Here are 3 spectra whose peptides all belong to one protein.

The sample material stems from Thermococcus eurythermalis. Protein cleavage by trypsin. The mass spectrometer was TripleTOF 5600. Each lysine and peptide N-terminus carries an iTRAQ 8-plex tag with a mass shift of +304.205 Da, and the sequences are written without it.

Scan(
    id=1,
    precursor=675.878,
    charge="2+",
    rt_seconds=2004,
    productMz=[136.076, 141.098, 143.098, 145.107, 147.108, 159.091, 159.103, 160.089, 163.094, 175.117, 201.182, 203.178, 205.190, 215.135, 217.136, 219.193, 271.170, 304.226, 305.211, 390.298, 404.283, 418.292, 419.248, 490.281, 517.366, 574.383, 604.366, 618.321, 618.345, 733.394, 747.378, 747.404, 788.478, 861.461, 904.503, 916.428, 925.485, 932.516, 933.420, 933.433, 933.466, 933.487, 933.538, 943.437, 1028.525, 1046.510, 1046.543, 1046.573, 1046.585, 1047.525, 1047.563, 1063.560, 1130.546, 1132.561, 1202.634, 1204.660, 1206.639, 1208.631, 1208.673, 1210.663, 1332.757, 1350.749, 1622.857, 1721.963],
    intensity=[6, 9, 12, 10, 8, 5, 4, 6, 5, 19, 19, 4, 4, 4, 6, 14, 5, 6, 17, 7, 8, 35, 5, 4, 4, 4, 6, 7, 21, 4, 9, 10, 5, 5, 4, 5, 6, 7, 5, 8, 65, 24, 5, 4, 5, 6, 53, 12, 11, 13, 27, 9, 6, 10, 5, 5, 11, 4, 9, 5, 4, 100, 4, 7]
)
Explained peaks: 175.117 -> y(1) | 419.248 -> y(3) | 490.281 -> y(4) | 618.345 -> y(6) | 747.378 -> y(7) | 933.466 -> y(8) | 418.292 -> b(1) | 604.366 -> b(2) | 861.461 -> b(5) | 932.516 -> b(6) | 1063.560 -> b(7) | 916.428 -> y(8)-17 | 390.298 -> a(1) | 1350.749 -> prec | 159.091 -> immonium W | 305.211 -> whole tag
Likeliest peptide: IWEGAAMIR
P(correct): 0.99

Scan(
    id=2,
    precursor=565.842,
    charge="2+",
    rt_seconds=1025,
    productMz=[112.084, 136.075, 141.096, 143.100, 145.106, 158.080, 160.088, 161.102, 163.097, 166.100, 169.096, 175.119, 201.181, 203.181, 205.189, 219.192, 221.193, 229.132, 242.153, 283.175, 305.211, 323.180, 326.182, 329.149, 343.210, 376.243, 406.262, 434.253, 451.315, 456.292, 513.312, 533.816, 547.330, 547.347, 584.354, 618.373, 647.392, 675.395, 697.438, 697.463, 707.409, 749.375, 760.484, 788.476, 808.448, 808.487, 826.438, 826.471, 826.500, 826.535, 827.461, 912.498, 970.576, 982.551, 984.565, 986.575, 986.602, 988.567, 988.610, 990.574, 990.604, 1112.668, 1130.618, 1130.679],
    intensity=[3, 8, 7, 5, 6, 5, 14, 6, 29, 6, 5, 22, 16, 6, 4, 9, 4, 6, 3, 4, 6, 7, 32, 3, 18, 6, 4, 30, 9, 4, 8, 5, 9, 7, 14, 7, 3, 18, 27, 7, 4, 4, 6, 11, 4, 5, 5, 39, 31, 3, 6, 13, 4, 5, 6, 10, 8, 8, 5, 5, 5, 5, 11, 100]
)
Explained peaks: 175.119 -> y(1) | 343.210 -> y(3) | 456.292 -> y(4) | 513.312 -> y(5) | 584.354 -> y(6) | 697.438 -> y(7) | 434.253 -> b(1) | 547.347 -> b(2) | 618.373 -> b(3) | 675.395 -> b(4) | 788.476 -> b(5) | 229.132 -> y(2)-17 | 326.182 -> y(3)-17 | 406.262 -> a(1) | 760.484 -> a(5) | 1130.679 -> prec | 305.211 -> whole tag
Likeliest peptide: EIAGLPAR
P(correct): 0.99

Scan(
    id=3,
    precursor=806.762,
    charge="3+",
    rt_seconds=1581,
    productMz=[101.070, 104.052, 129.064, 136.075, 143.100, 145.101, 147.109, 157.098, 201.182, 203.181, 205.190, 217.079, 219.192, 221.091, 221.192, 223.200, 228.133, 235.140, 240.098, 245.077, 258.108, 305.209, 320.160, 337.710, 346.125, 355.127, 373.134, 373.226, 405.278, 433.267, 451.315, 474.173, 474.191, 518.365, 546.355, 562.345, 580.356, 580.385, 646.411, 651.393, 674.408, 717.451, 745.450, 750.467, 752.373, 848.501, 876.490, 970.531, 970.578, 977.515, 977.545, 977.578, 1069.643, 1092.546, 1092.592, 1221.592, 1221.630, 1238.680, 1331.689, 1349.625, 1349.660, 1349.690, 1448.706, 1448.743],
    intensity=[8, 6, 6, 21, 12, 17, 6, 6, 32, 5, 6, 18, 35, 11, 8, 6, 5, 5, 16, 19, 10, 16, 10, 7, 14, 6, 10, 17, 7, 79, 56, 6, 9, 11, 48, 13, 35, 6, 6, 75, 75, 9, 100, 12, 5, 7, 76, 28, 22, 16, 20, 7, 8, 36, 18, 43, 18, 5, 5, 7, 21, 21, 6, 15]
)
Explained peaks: 451.315 -> y(1) | 580.356 -> y(2) | 651.393 -> y(3) | 750.467 -> y(4) | 970.531 -> y(6) | 433.267 -> b(1) | 546.355 -> b(2) | 674.408 -> b(3) | 745.450 -> b(4) | 876.490 -> b(5) | 977.545 -> b(6) | 1092.546 -> b(7) | 1221.592 -> b(8) | 1349.660 -> b(9) | 1448.743 -> b(10) | 562.345 -> y(2)-18 | 405.278 -> a(1) | 518.365 -> a(2) | 646.411 -> a(3) | 717.451 -> a(4) | 217.079 -> internal-TD | 221.091 -> internal-YG | 228.133 -> internal-QV | 240.098 -> internal-EQ-18 | 245.077 -> internal-DE | 258.108 -> internal-EQ | 320.160 -> internal-VYG | 346.125 -> internal-TDE | 373.134 -> internal-DEQ | 101.070 -> immonium Q | 104.052 -> immonium M | 136.075 -> immonium Y | 305.209 -> whole tag
Likeliest peptide: QIQAMTDEQVYGVAEK
P(correct): 0.99

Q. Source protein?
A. Pyridoxal 5'-phosphate synthase subunit PdxS (pdxS, A0A097QR83).

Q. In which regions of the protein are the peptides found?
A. IWEGAAMIR (145-153), QIQAMTDEQVYGVAEK (179-194), EIAGLPAR (208-215).

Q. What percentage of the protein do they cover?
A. 33 of the 335 residues, or 10%.